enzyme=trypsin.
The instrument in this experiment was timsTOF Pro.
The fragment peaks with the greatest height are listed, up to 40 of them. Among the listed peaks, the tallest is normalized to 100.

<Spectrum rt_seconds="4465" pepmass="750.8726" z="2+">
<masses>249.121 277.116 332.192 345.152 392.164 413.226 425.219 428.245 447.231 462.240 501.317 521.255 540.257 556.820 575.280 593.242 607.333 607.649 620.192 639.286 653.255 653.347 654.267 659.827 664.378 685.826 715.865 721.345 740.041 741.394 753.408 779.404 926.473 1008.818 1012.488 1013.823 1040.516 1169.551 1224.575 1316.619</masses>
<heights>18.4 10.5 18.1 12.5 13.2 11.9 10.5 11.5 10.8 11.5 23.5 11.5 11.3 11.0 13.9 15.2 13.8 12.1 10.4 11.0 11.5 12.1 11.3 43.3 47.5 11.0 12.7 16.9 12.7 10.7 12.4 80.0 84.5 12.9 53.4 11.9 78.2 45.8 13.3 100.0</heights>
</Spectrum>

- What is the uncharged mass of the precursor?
  Using (m/z − 1.00728) × 2, the mass is 1499.731 Da.

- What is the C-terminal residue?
  Arginine (R).

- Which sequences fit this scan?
  AIFENFDYNVLR
Estimated probability: 0.99

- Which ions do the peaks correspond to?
  - 501.317: y4
- 664.378: y5
- 779.404: y6
- 926.473: y7
- 1040.516: y8
- 1169.551: y9
- 1316.619: y10
- 332.192: b3
- 575.280: b5
- 249.121: int. FE-CO
- 277.116: int. FE

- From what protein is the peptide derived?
  Ribosomal large subunit pseudouridine synthase B (SAMN05444388_101561, A0A1M5GUI8), residues 258 to 269.

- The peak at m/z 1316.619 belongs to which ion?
  The ion y10 accounts for m/z 1316.619: the last 10 residues (FENFDYNVLR), charge 1+.